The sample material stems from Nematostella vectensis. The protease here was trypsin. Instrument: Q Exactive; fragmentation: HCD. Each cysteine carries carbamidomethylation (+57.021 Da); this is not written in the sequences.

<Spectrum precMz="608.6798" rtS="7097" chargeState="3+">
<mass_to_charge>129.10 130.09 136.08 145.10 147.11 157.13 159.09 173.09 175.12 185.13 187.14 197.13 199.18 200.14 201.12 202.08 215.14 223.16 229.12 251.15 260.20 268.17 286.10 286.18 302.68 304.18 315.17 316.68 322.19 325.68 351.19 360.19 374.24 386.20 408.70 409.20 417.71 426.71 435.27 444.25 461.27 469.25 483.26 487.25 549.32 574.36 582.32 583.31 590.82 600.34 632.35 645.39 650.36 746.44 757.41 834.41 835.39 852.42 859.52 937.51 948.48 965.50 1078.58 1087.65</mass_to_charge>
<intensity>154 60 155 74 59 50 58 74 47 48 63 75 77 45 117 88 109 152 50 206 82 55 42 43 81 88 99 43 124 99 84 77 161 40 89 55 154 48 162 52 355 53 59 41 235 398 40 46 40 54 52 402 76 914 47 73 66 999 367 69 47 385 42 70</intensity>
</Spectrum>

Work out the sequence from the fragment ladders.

The 3+ precursor at m/z 608.6798 corresponds to a neutral mass of 1823.018 Da.

y ions: C-terminus first, starting mass water plus a proton (19.018):
y1 147.11: +128.09 = K
y2 260.20: +113.09 = L/I
y3 374.24: +114.04 = N
y4 461.27: +87.03 = S
y5 574.36: +113.09 = L/I
y6 645.39: +71.03 = A
y7 746.44: +101.05 = T
y8 859.52: +113.08 = L/I
MH+ exceeds the last y ion by 964.50, corresponding to an unresolved gap

b ions read from the N-terminal end; the starting point is a proton (1.007):
b2 251.15: +250.14 = a gap, perhaps H + L/I
b3 322.19: +71.04 = A
b4 435.27: +113.08 = L/I
b5 549.32: +114.05 = N
b6 650.36: +101.04 = T
b8 852.42: +202.06 = a gap, perhaps A + M, or D + S
b9 965.50: +113.08 = L/I
b10 1078.58: +113.08 = L/I

Combined: [gap 250.14]ALNT[gap 202.06]LLTALSNLK. These steps give only the mass of each gap. L = Leu or Ile.

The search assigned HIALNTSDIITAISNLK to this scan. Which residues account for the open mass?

250.14 = HI (calculated 250.143)
202.06 = SD (calculated 202.059)
Whole peptide: calculated 1823.015 Da, measured 1823.018.

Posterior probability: 99%
Fragment assignments:
y1-H2O 129.10
y1-NH3 130.09
internal-TA-CO 145.10
y1 147.11
internal-IA-CO 157.13
internal-TA 173.09
internal-IA 185.13
internal-IT-CO 187.14
internal-IT-H2O 197.13
internal-IS 201.12
internal-SN 202.08
internal-IT 215.14
a2 223.16
internal-DI 229.12
b2 251.15
y2 260.20
internal-ITA-H2O 268.17
internal-ITA 286.18
b3-H2O 304.18
internal-ISN 315.17
b6-H2O++ 316.68
b3 322.19
b6++ 325.68
b7-H2O++ 360.19
y3 374.24
internal-AISN 386.20
b8-H2O++ 417.71
b8++ 426.71
b4 435.27
y4-NH3 444.25
y4 461.27
b9++ 483.26
b5 549.32
y5 574.36
b6-H2O 632.35
y6 645.39
b6 650.36
y7 746.44
b8-H2O 834.41
b8-NH3 835.39
b8 852.42
y8 859.52
a9 937.51
b9-NH3 948.48
b9 965.50
b10 1078.58